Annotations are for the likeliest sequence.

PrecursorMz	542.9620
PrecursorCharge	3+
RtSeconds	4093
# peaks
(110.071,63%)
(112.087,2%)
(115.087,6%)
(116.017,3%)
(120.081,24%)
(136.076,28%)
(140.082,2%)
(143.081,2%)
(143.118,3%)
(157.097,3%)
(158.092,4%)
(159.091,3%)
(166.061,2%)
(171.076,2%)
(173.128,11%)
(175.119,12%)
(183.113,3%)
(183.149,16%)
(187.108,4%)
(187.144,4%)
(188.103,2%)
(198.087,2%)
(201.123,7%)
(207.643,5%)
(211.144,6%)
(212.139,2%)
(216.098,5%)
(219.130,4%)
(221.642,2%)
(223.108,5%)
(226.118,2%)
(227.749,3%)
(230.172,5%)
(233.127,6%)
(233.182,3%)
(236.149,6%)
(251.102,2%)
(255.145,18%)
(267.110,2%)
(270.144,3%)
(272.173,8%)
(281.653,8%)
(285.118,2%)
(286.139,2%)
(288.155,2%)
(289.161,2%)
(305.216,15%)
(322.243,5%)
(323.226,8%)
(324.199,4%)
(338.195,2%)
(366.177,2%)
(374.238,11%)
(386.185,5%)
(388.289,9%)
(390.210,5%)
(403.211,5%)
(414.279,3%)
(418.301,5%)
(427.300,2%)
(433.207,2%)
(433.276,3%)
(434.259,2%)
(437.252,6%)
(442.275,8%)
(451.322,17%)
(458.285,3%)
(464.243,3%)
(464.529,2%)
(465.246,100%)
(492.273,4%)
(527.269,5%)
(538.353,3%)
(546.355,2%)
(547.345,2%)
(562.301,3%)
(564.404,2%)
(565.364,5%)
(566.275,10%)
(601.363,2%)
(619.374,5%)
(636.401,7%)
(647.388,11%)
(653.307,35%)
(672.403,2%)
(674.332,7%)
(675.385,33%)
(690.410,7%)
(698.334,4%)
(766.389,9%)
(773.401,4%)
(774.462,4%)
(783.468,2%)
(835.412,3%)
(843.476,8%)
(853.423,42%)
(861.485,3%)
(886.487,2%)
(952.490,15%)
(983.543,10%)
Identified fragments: y1 at 175.119, y2 at 272.173, y3 at 403.211, y4 at 566.275, y5 at 653.307, y6 at 766.389, y7 at 853.423, y8 at 952.490, b1 at 465.246, b2 at 562.301, b3 at 675.385, b4 at 774.462, b5 at 861.485, y1-NH3 at 158.092, y2-NH3 at 255.145, y3-NH3 at 386.185, y7-H2O at 835.412, b5-H2O at 843.476, a1 at 437.252, a3 at 647.388, SL-CO internal at 173.128, SL-H2O internal at 183.113, PL-CO internal at 183.149, VS internal at 187.108, SL internal at 201.123, PL internal at 211.144, SY-CO internal at 223.108, SY internal at 251.102, SLS-H2O internal at 270.144, SLS internal at 288.155, R-NH3 immonium at 112.087, Y immonium at 136.076, whole tag at 305.216
Candidates, best first:
* (+304.21)-C(+57.02)PLVSLSYMPR (0.99)
Mods: a TMTpro tag on the N-terminus and carbamidomethylation on C1
Elemental formula: C66[13C]7H120N16[15N]2O19S2
Share of listed intensity explained: 55%
Backbone bonds with an ion: 10 of 10
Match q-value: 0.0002
Organism: Homo sapiens
Neutral mass: 1625.864 Da
Order taken from the database: none

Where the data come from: Sample origin: Homo sapiens. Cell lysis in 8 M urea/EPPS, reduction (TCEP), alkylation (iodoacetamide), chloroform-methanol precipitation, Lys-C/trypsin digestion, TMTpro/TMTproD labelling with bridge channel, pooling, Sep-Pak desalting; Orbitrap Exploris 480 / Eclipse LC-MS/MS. Conditions of this sample: material: cells. Digested with trypsin. Fragmentation: HCD.